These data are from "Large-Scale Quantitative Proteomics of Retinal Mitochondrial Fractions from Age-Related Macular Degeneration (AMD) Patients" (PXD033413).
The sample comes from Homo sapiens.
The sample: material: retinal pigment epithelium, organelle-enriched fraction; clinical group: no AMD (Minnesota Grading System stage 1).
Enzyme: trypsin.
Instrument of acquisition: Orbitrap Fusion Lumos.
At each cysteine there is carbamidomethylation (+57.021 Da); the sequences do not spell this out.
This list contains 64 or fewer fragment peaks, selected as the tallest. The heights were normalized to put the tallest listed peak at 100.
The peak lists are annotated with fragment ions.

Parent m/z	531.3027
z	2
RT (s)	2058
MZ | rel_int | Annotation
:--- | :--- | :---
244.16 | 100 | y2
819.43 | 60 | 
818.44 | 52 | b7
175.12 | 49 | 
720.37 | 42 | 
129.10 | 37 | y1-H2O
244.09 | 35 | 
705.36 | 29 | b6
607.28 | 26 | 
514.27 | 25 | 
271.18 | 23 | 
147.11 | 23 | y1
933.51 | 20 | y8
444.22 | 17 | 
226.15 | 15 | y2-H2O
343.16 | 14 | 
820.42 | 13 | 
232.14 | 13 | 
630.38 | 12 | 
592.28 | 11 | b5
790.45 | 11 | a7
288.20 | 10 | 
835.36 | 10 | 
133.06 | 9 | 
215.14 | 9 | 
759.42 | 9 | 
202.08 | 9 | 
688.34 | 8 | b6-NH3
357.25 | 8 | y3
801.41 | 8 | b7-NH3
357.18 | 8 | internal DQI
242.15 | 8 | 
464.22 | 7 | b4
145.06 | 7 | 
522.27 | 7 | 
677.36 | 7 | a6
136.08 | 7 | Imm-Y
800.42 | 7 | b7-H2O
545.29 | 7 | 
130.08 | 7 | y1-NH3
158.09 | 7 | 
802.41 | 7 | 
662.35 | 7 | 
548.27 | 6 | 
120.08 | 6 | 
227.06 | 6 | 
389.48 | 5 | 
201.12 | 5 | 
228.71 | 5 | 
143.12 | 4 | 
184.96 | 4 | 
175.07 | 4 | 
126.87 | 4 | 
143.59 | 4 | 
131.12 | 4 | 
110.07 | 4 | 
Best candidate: KGYDQIIPK
ID confidence: very strong, 99%
Other possibilities: none in contention
Mods: none
Elemental formula: C49H80N12O14
Monoisotopic mass: 1060.5917 Da
Mass error: -0.8 ppm
Share of listed intensity explained: 43%
Backbone bonds with an ion: 6 of 8
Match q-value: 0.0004
From protein: Protein O-glucosyltransferase 1 (POGLUT1, Q8NBL1)
Taxon: Homo sapiens
Measured neutral mass: 1060.591 Da
Stretches of unproven order: G2-D4